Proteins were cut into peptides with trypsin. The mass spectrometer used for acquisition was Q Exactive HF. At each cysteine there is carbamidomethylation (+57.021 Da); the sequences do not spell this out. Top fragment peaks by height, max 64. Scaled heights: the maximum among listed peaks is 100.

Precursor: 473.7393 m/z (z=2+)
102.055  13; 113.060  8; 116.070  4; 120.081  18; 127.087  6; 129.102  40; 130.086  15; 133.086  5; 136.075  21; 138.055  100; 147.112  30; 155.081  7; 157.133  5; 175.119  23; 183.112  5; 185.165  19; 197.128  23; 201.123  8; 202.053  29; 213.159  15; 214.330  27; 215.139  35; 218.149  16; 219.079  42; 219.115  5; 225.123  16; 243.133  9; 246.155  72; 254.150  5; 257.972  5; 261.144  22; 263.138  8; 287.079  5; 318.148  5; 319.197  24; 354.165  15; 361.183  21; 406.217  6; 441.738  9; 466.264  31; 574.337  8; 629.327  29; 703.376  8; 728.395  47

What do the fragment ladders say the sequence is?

The precursor ion (m/z 473.7393, charge 2+) has a neutral mass of 945.464 Da.

y fragments, read from the C-terminus, starting with one water and one proton (19.018):
y1 147.112: +128.094 = K
y2 218.149: +71.037 = A
y3 319.197: +101.048 = T
y4 466.264: +147.067 = F
y5 629.327: +163.063 = Y
y6 728.395: +99.068 = V
Gap from the last y ion to MH+: 218.08 = a gap that fits A + M(+15.99), or M + S (order open)

b-ion ladder, read starting at the N-terminus, from a single proton (1.007):
b2 219.079: +218.072 = a gap that fits A + M(+15.99), or M + S (order open)
b3 318.148: +99.069 = V

Together the steps give [218.072]VYFTAK, with each open stretch written as its mass.

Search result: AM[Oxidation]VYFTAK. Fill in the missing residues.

The gap of 218.072 is AM[Oxidation], calculated 218.073.
Whole peptide: calculated 945.463 Da, measured 945.464.

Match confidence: very strong, 99%
Explained peaks: F immonium 120.081 | y1-H2O 129.102 | y1-NH3 130.086 | Y immonium 136.075 | y1 147.112 | b2-CH4SO 155.081 | y2-NH3 201.123 | y2 218.149 | b2 219.079 | y4-NH3^2 225.123 | b3-CH4SO 254.150 | b3 318.148 | y3 319.197 | precursor-CH4SO^2 441.738 | y4 466.264 | y5 629.327 | y6 728.395